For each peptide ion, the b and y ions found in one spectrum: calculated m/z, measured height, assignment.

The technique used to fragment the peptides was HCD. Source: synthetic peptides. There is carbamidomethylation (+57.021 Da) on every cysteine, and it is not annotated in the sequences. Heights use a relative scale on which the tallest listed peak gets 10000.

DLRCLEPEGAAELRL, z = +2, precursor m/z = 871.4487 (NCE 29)
- {401.287, 2000} y(3)+
- {729.425, 667} y(7)+
- {757.393, 1333} y(13)++
- {787.377, 1333} b(6)+
- {805.901, 667} b(14)++
- {813.935, 10000} y(14)++
- {955.521, 2000} y(9)+

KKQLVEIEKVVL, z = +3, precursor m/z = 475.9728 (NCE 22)
- {129.102, 728} b(2)++
- {132.102, 4727} y(1)+
- {231.170, 1637} y(2)+
- {249.674, 182} b(4)++
- {299.208, 4910} b(5)++
- {350.734, 1818} y(6)++
- {363.729, 3274} b(6)++
- {415.255, 545} y(7)++
- {420.271, 2363} b(7)++
- {458.334, 1091} y(4)+
- {464.789, 364} y(8)++
- {484.792, 545} b(8)++
- {498.340, 909} b(4)+
- {548.840, 1273} b(9)++
- {587.376, 3999} y(5)+
- {597.408, 1818} b(5)+
- {598.374, 5454} b(10)++
- {647.908, 10000} b(11)++
- {649.408, 728} y(11)++
- {700.460, 3274} y(6)+
- {726.451, 1273} b(6)+
- {829.503, 3635} y(7)+
- {839.535, 182} b(7)+

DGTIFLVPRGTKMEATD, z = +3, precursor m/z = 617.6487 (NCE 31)
- {134.045, 200} y(1)+
- {173.056, 600} b(2)+
- {235.092, 1100} y(2)+
- {274.103, 2800} b(3)+
- {306.130, 200} y(3)+
- {387.187, 300} b(4)+
- {435.172, 100} y(4)+
- {553.269, 1500} y(10)++
- {566.213, 100} y(5)+
- {602.803, 1801} y(11)++
- {659.345, 3501} y(12)++
- {732.879, 10000} y(13)++
- {789.421, 2300} y(14)++
- {839.945, 200} y(15)++
- {1105.531, 1000} y(10)+
- {1204.599, 200} y(11)+

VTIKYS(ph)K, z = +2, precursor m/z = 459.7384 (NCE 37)
- {147.113, 1700} y(1)+
- {201.123, 10000} b(2)+
- {314.111, 400} y(2)+
- {442.302, 200} b(4)+
- {477.174, 300} y(3)+
- {605.269, 600} y(4)+
- {605.366, 300} b(5)+
- {718.354, 500} y(5)+
- {819.401, 400} y(6)+

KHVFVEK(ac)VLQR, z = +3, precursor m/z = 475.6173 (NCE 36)
- {175.119, 3301} y(1)+
- {208.634, 200} y(3)++
- {266.161, 1600} b(2)+
- {303.178, 3101} y(2)+
- {343.221, 200} y(5)++
- {365.230, 2200} b(3)+
- {416.262, 10000} y(3)+
- {455.761, 300} b(7)++
- {512.298, 2200} b(4)+
- {515.330, 8101} y(4)+
- {611.366, 1500} b(5)+
- {685.436, 3401} y(5)+
- {740.409, 1300} b(6)+
- {814.478, 2100} y(6)+
- {910.515, 700} b(7)+
- {913.547, 300} y(7)+
- {1009.583, 100} b(8)+
- {1060.615, 200} y(8)+

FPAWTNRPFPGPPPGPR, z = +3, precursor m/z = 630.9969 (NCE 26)
- {245.128, 2187} b(2)+
- {310.679, 521} y(6)++
- {316.166, 1459} b(3)+
- {387.716, 938} y(8)++
- {437.222, 312} b(7)++
- {502.245, 521} b(4)+
- {523.299, 417} y(5)+
- {559.283, 521} b(9)++
- {636.320, 417} b(11)++
- {644.849, 1041} y(12)++
- {677.373, 312} y(7)+
- {695.373, 4687} y(13)++
- {774.426, 834} y(8)+
- {788.413, 6353} y(14)++
- {823.931, 10000} y(15)++
- {872.458, 1979} y(16)++
- {1117.558, 312} b(9)+

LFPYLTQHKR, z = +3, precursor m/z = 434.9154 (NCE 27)
- {175.119, 500} y(1)+
- {261.160, 1000} b(2)+
- {303.214, 200} y(2)+
- {335.193, 200} y(5)++
- {391.735, 1000} y(6)++
- {440.273, 300} y(3)+
- {473.267, 1600} y(7)++
- {521.793, 10000} y(8)++
- {568.331, 400} y(4)+
- {595.327, 500} y(9)++
- {669.379, 1100} y(5)+
- {782.463, 1300} y(6)+
- {945.526, 600} y(7)+

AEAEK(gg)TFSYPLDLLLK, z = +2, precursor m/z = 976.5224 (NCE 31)
- {147.113, 1600} y(1)+
- {201.087, 3701} b(2)+
- {260.197, 2700} y(2)+
- {272.124, 2000} b(3)+
- {373.281, 1801} y(3)+
- {401.167, 1700} b(4)+
- {486.365, 2700} y(4)+
- {601.392, 1300} y(5)+
- {643.305, 3101} b(5)+
- {714.476, 500} y(6)+
- {733.844, 500} b(12)++
- {744.352, 2300} b(6)+
- {776.443, 2000} y(12)++
- {790.386, 400} b(13)++
- {811.529, 10000} y(7)+
- {840.964, 800} y(13)++
- {876.483, 1400} y(14)++
- {891.421, 1300} b(7)+
- {974.592, 4099} y(8)+
- {978.453, 900} b(8)+
- {1061.624, 6401} y(9)+
- {1141.516, 1300} b(9)+
- {1208.693, 6201} y(10)+
- {1309.740, 7500} y(11)+
- {1351.653, 200} b(11)+
- {1466.680, 200} b(12)+
- {1551.878, 900} y(12)+
- {1579.764, 300} b(13)+
- {1680.921, 200} y(13)+
- {1692.848, 200} b(14)+

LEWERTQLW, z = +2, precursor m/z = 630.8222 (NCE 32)
- {205.097, 4199} y(1)+
- {243.134, 3101} b(2)+
- {318.181, 1500} y(2)+
- {416.719, 300} y(6)++
- {429.213, 300} b(3)+
- {472.235, 700} b(7)++
- {509.759, 100} y(7)++
- {528.777, 300} b(8)++
- {703.389, 1300} y(5)+
- {714.357, 600} b(5)+
- {815.405, 1300} b(6)+
- {832.431, 2500} y(6)+
- {943.463, 4800} b(7)+
- {1018.510, 10000} y(7)+
- {1056.547, 3301} b(8)+
- {1147.553, 1700} y(8)+

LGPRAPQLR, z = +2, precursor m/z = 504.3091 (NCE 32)
- {171.113, 1400} b(2)+
- {175.119, 10000} y(1)+
- {288.203, 700} y(2)+
- {296.682, 200} b(6)++
- {360.711, 1899} b(7)++
- {416.262, 200} y(3)+
- {417.253, 500} b(8)++
- {419.256, 1899} y(7)++
- {424.267, 1801} b(4)+
- {447.767, 2100} y(8)++
- {495.304, 4099} b(5)+
- {513.314, 5698} y(4)+
- {584.352, 5898} y(5)+
- {592.357, 400} b(6)+
- {720.415, 4900} b(7)+
- {833.499, 4500} b(8)+
- {894.527, 200} y(8)+

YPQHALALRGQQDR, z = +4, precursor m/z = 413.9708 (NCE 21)
- {175.119, 100} y(1)+
- {263.624, 200} b(4)++
- {299.143, 200} b(5)++
- {422.234, 300} y(11)+++
- {436.738, 200} y(7)++
- {464.920, 500} y(12)+++
- {472.257, 1300} y(8)++
- {497.271, 10000} y(13)+++
- {526.241, 200} b(4)+
- {528.799, 900} y(9)++
- {564.318, 700} y(10)++
- {632.847, 1200} y(11)++
- {696.876, 100} y(12)++

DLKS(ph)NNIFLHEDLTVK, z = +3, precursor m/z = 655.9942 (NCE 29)
- {147.113, 7239} y(1)+
- {229.118, 1207} b(2)+
- {246.181, 1896} y(2)+
- {347.229, 1207} y(3)+
- {357.213, 862} b(3)+
- {376.652, 1034} b(6)++
- {421.224, 7584} y(7)++
- {460.313, 3104} y(4)+
- {477.766, 3104} y(8)++
- {551.301, 5690} y(9)++
- {575.340, 2069} y(5)+
- {607.843, 1207} y(10)++
- {631.800, 1207} b(10)++
- {664.864, 1379} y(11)++
- {696.321, 2241} b(11)++
- {704.383, 5863} y(6)+
- {721.886, 2069} y(12)++
- {752.297, 2586} b(6)+
- {753.835, 3792} b(12)++
- {805.385, 6380} y(13)++
- {810.377, 1379} b(13)++
- {841.441, 10000} y(7)+
- {860.901, 1552} b(14)++
- {865.382, 2241} b(7)+
- {869.432, 2586} y(14)++
- {910.435, 1207} b(15)++
- {954.525, 5863} y(8)+
- {1012.450, 1034} b(8)+
- {1101.594, 5173} y(9)+

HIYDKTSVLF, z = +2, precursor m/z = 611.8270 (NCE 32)
- {166.086, 9302} y(1)+
- {251.150, 10000} b(2)+
- {279.170, 5000} y(2)+
- {379.695, 1200} b(6)++
- {414.214, 2600} b(3)+
- {423.211, 900} b(7)++
- {472.745, 2300} b(8)++
- {657.336, 2700} b(5)+
- {758.383, 1801} b(6)+
- {845.415, 1000} b(7)+
- {944.484, 2600} b(8)+
- {972.504, 4099} y(8)+
- {1085.588, 700} y(9)+